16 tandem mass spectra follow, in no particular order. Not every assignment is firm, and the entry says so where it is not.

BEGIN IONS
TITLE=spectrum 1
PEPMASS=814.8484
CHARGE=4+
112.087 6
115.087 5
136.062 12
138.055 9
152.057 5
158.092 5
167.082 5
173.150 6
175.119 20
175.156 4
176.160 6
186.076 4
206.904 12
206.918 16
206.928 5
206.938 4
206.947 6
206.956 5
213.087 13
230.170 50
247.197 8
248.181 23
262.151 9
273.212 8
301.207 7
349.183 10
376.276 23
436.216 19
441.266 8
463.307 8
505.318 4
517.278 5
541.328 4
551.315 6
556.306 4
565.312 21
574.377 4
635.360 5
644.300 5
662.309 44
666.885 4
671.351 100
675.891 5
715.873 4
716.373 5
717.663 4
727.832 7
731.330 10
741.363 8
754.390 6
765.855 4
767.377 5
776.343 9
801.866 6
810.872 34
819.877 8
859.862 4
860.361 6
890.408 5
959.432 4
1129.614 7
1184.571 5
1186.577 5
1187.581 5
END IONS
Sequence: no reliable match
Precursor neutral mass: 3255.364 Da

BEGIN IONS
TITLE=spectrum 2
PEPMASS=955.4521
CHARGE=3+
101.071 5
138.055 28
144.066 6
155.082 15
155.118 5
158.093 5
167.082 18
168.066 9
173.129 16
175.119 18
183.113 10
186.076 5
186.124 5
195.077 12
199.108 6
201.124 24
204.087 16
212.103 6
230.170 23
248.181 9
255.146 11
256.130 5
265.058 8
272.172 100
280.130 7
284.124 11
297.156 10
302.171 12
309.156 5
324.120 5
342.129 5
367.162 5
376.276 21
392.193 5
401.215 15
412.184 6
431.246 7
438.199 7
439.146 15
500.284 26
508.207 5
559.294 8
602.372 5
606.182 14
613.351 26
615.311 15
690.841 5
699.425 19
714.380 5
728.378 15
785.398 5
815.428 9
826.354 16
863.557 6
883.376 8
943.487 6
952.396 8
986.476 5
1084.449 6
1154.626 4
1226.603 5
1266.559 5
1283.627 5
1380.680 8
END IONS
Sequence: (tmt)-SNS(ph)IDGSNVTVTPGPGEQTVDVEPR, good
Formula: C113[13C]4H192N32[15N]O48P; Bonds covered: 15 of 24; From protein: Transcriptional-regulating factor 1 (TRERF1, Q96PN7); Precursor neutral mass: 2863.334 Da; Residues whose order the peaks leave open: S1-N2, S3-D5, S7-N8, V9-T12, P15-E17
Matched peaks:
y1	175.12
y2	272.17
y3	401.22
y4	500.28
y5	615.31
y6	714.38
y7	815.43
y8	943.49
y11	1226.60
y12	1283.63
y13	1380.68
y13 2+	690.84
b2	431.25
b5	826.35
b6	883.38
b8	1084.45
y1-NH3	158.09
y2-NH3	255.15
b4-H3PO4	613.35
b5-H3PO4	728.38
b6-H3PO4	785.40
b7-H2O	952.40
b8-H3PO4	986.48
b10-H2O	1266.56
PG internal	155.08
VT-CO internal	173.13
VT-H2O internal	183.11
TP internal	199.11
VT internal	201.12
GPG internal	212.10
TPG internal	256.13
PGE internal	284.12
TVT internal	302.17
PGPG internal	309.16
PGEQ internal	412.18
PGPGE internal	438.20
imm Q	101.07
whole tag	230.17

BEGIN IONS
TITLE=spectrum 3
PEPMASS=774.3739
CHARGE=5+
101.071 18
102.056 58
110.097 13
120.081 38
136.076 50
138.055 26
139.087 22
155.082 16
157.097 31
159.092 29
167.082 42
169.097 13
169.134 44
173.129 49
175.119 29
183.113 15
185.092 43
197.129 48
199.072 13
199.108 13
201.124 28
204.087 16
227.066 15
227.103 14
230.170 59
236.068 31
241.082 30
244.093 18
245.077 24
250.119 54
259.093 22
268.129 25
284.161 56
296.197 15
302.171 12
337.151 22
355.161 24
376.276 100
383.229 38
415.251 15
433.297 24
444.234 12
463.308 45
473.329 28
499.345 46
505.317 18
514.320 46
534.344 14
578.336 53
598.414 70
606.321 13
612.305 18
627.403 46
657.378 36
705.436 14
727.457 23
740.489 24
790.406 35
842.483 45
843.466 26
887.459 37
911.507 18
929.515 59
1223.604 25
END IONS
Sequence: not identified
Precursor neutral mass: 3866.833 Da

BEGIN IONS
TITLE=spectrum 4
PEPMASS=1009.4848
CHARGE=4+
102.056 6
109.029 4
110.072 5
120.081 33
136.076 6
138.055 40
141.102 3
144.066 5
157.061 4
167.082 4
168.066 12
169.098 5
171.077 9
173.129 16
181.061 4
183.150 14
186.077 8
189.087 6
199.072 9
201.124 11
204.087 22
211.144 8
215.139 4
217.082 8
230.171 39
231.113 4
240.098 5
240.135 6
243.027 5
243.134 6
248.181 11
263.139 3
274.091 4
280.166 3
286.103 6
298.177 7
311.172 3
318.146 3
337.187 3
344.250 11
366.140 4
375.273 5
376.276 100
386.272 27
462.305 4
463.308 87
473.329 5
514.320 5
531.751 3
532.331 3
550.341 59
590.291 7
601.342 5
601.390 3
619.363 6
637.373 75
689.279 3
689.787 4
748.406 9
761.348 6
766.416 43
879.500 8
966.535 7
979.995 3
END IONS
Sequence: unassigned
Precursor neutral mass: 4033.910 Da

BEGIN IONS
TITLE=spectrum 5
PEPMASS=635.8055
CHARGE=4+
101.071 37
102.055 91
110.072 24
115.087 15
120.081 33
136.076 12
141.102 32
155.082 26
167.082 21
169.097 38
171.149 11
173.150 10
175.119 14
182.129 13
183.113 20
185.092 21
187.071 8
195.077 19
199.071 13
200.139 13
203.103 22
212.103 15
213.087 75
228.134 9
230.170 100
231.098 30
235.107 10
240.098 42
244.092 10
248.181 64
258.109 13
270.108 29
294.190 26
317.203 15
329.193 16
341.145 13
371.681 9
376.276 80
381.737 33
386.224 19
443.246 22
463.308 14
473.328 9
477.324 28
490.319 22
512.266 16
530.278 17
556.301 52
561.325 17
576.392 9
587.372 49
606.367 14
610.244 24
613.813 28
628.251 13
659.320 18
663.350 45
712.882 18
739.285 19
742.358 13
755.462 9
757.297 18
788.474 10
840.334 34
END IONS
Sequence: not identified
Precursor neutral mass: 2539.193 Da

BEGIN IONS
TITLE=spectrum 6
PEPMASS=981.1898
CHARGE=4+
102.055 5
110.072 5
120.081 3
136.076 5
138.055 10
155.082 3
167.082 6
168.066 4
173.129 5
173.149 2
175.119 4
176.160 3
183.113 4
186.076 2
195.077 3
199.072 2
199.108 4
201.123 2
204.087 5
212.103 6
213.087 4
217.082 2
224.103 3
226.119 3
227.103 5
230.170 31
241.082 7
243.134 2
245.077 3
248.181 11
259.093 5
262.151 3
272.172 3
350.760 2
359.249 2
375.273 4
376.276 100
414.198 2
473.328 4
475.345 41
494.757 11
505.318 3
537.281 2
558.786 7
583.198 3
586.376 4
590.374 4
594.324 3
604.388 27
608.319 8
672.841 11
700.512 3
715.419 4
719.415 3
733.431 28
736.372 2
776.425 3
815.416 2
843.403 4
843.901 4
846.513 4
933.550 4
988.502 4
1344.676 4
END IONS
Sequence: no peptide assigned
Precursor neutral mass: 3920.730 Da

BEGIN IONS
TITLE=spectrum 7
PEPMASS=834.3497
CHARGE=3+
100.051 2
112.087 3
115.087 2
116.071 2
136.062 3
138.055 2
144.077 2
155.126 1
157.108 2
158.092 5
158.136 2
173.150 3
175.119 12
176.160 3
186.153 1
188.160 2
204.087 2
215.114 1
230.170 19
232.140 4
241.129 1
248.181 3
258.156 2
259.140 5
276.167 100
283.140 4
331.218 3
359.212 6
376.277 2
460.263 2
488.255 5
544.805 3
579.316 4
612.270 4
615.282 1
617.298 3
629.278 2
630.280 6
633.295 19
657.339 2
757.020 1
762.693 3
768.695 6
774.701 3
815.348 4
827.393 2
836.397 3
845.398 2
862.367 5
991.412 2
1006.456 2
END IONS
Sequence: no confident match
Precursor neutral mass: 2500.027 Da

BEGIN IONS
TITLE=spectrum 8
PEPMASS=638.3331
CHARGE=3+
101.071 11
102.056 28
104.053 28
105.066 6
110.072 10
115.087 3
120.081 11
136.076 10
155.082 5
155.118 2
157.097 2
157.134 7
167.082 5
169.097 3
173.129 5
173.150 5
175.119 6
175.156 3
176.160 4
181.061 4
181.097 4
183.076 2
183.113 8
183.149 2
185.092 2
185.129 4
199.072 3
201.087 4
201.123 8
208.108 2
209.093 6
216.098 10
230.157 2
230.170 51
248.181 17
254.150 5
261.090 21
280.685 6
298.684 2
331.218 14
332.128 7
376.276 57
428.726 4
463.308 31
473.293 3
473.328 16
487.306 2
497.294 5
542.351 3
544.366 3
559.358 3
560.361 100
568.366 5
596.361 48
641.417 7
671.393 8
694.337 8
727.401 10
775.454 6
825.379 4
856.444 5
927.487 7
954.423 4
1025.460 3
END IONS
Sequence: (tmt)-TPS(ph)VMEALSQPSK(tmt), firm
Formula: C74[13C]8H140N17[15N]2O28PS; Bonds covered: 9 of 12; From protein: Arf-GAP with SH3 domain, ANK repeat and PH domain-containing protein 2 (ASAP2, O43150); Precursor neutral mass: 1911.977 Da; Residues whose order the peaks leave open: P2-V4, S9-Q10
Matched peaks:
y1	376.28
y2	463.31
y3	560.36
y3 2+	280.69
y5	775.45
b1	331.22
b4	694.34
b5	825.38
b6	954.42
b7	1025.46
y3-H2O	542.35
y4-NH3	671.39
b3-H3PO4	497.29
b4-H3PO4	596.36
b5-H3PO4	727.40
b6-H3PO4	856.44
b7-H3PO4	927.49
PS-CO internal	157.10
AL-CO internal	157.13
PS-H2O internal	167.08
LS-CO internal	173.13
EA-H2O internal	183.08
LS-H2O internal	183.11
PS internal	185.09
AL internal	185.13
EA internal	201.09
LS internal	201.12
SQ internal	216.10
ME internal	261.09
MEA internal	332.13
imm Q	101.07
imm E	102.06
imm M	104.05
whole tag	230.17

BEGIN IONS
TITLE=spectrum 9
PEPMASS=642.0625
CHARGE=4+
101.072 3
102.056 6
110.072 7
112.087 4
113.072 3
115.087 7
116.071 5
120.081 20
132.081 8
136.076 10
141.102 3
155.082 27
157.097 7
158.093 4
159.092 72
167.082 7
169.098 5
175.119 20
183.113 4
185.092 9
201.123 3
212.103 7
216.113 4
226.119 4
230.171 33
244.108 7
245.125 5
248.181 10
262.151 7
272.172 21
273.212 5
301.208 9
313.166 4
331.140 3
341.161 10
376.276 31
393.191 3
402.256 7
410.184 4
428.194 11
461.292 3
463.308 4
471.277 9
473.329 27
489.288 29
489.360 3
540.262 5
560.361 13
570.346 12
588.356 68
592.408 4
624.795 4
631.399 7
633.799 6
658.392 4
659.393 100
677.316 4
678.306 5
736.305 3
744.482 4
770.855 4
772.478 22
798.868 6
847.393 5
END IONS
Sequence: no peptide assigned
Precursor neutral mass: 2564.221 Da

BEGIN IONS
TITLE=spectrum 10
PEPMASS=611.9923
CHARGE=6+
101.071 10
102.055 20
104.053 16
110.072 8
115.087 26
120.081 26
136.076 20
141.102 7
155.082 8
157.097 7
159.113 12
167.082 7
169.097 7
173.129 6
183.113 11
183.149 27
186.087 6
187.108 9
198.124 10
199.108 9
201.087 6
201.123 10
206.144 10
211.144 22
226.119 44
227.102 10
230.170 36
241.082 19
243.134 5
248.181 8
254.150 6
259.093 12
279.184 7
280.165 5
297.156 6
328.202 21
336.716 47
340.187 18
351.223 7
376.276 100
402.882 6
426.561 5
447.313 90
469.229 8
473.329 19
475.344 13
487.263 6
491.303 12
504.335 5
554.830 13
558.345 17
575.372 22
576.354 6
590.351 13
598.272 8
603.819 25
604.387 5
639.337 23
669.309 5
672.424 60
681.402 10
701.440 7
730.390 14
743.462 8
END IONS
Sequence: unknown
Precursor neutral mass: 3665.910 Da

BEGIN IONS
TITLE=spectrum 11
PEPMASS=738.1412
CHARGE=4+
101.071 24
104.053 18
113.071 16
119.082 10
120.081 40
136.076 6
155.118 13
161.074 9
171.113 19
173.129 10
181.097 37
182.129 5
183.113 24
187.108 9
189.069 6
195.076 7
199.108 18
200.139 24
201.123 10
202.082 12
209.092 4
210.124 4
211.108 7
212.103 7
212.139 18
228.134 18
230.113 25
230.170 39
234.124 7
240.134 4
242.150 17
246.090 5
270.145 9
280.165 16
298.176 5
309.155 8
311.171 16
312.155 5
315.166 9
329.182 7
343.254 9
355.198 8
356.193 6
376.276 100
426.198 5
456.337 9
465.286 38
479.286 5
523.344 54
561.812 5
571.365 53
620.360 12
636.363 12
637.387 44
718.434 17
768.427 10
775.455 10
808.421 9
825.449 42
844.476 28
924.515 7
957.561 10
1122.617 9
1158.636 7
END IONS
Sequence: none found
Precursor neutral mass: 2948.536 Da

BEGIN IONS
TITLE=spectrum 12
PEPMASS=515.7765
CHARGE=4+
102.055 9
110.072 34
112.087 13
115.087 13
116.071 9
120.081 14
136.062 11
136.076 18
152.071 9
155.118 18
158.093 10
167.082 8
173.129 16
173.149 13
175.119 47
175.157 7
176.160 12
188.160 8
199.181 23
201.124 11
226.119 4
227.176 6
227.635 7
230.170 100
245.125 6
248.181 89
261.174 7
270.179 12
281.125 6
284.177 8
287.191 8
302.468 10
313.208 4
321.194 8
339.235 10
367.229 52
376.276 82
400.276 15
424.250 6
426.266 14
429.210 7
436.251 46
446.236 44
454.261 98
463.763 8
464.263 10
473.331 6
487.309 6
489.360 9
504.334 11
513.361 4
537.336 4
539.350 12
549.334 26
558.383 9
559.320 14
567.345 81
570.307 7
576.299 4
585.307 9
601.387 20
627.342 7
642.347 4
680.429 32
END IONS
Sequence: (tmt)-HSLLLS(ph)SSPNRIPSSR, tentative / (tmt)-HSLLLSSS(ph)PNRIPSSR, speculative / (tmt)-HSLLLSS(ph)SPNRIPSSR, speculative
The peaks do not settle the modification site.
Precursor neutral mass: 2059.077 Da
Matched peaks for the first candidate:
y1	175.12
y4	446.24
y5	559.32
y8 2+	463.76
b1	367.23
b2	454.26
b2 2+	227.64
b3	567.35
b3 2+	284.18
b4	680.43
y1-NH3	158.09
y2-NH3	245.13
y4-NH3	429.21
y11-H3PO4 2+	585.31
b2-H2O	436.25
b3-H2O	549.33
a1	339.24
a2	426.27
a3	539.35
SL-CO internal	173.13
LL-CO internal	199.18
SL internal	201.12
LL internal	227.18
imm H	110.07
imm R-NH3	112.09
whole tag	230.17

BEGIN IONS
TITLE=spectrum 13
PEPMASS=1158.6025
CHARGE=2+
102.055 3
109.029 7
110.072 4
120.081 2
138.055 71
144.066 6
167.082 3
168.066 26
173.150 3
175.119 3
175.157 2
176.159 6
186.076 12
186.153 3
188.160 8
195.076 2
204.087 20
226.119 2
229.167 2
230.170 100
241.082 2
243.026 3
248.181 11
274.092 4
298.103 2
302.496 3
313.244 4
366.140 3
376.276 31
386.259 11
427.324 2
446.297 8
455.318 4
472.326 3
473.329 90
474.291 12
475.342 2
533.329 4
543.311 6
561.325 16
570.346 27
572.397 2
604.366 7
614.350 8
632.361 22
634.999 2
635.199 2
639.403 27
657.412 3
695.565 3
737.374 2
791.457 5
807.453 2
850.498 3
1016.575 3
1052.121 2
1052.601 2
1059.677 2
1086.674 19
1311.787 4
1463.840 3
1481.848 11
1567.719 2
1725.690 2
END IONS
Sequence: (tmt)-PFSAPK(tmt)PQTS(ph)PS(ph)PK(tmt), good / (tmt)-PFSAPK(tmt)PQT(ph)SPS(ph)PK(tmt), speculative
The peaks do not settle the modification site.
Formula: C91[13C]12H167N20[15N]3O32P2; Bonds covered: 8 of 13; From protein: Adenylyl cyclase-associated protein 1 (CAP1, Q01518); Precursor neutral mass: 2315.190 Da; Residues whose order the peaks leave open: P1-F2, P5-K6, P7-Q8, T9-S10, P11-S12
Matched peaks for the first candidate:
y1	376.28
y2	473.33
y4	737.37
b2	474.29
b3	561.33
b4	632.36
b6	1086.67
b8	1311.79
y2-H2O	455.32
y4-H3PO4	639.40
b3-H2O	543.31
b4-H2O	614.35
b10-H3PO4	1481.85
a2	446.30
a3	533.33
a4	604.37
imm F	120.08
whole tag	230.17

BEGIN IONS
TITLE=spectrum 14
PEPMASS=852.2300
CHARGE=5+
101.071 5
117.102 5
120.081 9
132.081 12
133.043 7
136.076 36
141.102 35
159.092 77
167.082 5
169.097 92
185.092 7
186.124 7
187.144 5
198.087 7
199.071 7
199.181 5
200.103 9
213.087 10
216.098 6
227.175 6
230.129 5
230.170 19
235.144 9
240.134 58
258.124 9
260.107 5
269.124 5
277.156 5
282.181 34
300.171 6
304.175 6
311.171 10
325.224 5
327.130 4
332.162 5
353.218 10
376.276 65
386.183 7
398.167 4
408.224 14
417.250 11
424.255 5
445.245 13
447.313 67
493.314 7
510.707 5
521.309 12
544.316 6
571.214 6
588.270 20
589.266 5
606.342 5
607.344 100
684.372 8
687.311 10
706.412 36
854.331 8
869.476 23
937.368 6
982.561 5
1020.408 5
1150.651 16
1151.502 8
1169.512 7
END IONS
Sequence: no reliable match
Precursor neutral mass: 4256.114 Da

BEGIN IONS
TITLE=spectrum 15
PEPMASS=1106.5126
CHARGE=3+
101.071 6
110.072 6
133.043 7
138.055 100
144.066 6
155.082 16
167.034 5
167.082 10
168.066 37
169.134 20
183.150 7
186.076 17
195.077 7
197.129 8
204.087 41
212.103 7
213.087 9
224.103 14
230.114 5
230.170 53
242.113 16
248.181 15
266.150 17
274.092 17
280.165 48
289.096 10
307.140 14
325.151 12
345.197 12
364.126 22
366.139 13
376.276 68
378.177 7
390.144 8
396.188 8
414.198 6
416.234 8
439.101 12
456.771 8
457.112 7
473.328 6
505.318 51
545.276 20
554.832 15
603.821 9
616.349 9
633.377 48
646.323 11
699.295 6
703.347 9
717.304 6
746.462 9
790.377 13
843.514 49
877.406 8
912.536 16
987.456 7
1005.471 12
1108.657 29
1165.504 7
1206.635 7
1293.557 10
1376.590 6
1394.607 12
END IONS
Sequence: (tmt)-DAETGSSQC(cam)QTPGSTASSEPVS(ph)PLQEK(tmt) isolated at M+1, firm
Formula: C127[13C]8H221N34[15N]2O56PS; Bonds covered: 17 of 26; From protein: Rho GTPase-activating protein 32 (ARHGAP32, A7KAX9); Precursor neutral mass: 3316.516 Da (M+1 peak); Residues whose order the peaks leave open: P12-E19, P20-S22
Matched peaks:
y1	376.28
y2	505.32
y3	633.38
y4	746.46
y5	843.51
y8	1206.64
y8 2+	603.82
b1	345.20
b2	416.23
b3	545.28
b4	646.32
b5	703.35
b6	790.38
b7	877.41
b8	1005.47
b9	1165.50
b10	1293.56
b11	1394.61
y3-NH3	616.35
y6-H3PO4	912.54
y6-H3PO4 2+	456.77
y8-H3PO4	1108.66
y8-H3PO4 2+	554.83
b8-H2O	987.46
b11-H2O	1376.59
PG internal	155.08
PV-CO internal	169.13
PV internal	197.13
QT-H2O internal	212.10
PGS-H2O internal	224.10
QT internal	230.11
PGS internal	242.11
QC(cam) internal	289.10
PVS(ph) internal	364.13
C(cam)QT internal	390.14
PGSTA internal	414.20
imm Q	101.07
imm C(cam)	133.04
whole tag	230.17

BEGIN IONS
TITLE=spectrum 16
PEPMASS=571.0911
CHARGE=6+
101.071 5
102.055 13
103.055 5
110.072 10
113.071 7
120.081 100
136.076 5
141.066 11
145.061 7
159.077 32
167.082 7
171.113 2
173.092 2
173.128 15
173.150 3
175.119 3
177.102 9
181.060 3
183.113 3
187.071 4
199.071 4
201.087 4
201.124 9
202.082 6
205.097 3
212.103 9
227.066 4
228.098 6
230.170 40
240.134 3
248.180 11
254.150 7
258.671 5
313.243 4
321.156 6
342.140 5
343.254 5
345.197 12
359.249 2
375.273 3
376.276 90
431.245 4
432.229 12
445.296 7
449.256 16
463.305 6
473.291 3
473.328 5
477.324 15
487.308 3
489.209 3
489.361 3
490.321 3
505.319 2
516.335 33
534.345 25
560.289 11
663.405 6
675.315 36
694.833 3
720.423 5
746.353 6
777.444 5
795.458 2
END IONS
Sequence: none found
Precursor neutral mass: 3420.503 Da

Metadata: Taxon: Homo sapiens. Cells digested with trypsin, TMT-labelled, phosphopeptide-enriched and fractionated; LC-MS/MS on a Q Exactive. The data come from Q Exactive.